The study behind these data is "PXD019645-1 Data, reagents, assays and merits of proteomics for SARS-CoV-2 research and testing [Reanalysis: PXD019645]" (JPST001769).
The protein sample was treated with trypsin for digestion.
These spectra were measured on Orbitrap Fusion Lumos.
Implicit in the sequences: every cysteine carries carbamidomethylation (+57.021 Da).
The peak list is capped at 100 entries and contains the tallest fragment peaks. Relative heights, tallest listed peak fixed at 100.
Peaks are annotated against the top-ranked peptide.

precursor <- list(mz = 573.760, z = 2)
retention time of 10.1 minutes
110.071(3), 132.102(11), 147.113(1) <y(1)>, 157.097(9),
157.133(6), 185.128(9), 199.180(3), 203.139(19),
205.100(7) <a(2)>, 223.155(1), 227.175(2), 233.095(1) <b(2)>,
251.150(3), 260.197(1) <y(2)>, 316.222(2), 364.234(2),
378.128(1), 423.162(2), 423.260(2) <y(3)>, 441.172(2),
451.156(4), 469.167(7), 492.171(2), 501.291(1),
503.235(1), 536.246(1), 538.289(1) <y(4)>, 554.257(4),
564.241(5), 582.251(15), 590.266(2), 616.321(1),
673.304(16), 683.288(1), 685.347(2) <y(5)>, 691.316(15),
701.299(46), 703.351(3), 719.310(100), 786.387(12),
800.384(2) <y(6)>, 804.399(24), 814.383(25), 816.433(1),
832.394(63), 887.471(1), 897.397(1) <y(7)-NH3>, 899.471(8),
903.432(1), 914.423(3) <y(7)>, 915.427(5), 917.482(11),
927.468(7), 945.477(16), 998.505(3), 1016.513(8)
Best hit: TMNDFDYLK
P(correct): 90%
Mods: none | Elemental formula: C51H75N11O17S | Calculated monoisotopic mass: 1145.5063 Da | Matched intensity: 4% | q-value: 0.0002 | Measured neutral mass: 1145.505 Da | Stretches of unproven order: T1-M2